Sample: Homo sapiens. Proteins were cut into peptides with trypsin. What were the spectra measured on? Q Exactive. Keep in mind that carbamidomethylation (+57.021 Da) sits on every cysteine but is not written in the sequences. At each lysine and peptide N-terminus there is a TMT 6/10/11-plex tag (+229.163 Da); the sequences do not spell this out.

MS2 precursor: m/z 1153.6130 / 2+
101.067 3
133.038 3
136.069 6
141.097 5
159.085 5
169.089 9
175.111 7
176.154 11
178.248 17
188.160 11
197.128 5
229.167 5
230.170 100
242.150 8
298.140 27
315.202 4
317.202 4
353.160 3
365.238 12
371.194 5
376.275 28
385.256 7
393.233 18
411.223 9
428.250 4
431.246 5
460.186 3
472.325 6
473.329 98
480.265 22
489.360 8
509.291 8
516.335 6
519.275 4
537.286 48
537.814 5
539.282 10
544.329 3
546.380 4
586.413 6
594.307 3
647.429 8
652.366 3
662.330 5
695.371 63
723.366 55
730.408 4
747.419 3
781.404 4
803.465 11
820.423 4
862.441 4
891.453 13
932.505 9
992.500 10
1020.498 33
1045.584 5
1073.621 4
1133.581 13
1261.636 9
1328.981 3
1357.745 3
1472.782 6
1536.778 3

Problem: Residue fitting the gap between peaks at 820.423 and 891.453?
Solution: Gap: 71.030 | Match: alanine (A) | Residue mass: 71.037

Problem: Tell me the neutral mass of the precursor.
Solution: It comes to 2305.211 Da, via (m/z − 1.00728) × 2.

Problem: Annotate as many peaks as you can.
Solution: y1 (376.275) | y2 (473.329) | y3 (586.413) | y5 (803.465) | y6 (932.505) | y7 (1045.584) | b1 (393.233) | b2 (480.265) | b3 (537.286) | b4 (723.366) | b5 (820.423) | b6 (891.453) | b7 (1020.498) | b8 (1133.581) | b9 (1261.636) | b3-H2O (519.275) | a1 (365.238) | a3 (509.291) | a4 (695.371) | a7 (992.500) | int. IQ (242.150) | int. PAE (298.140) | int. EIQ (371.194) | int. PAEI (411.223) | int. IEGC (460.186) | int. PAEIQ (539.282) | int. PAEIQI (652.366) | intact tag (230.170)

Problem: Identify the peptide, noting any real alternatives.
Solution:
1. YSGWPAEIQIEGCIPK: firm, 99%

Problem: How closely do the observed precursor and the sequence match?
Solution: From the calculated m/z, 1153.6164, an error of -2.9 ppm follows.

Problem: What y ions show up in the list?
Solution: y1, y2, y3, y5, y6 and y7.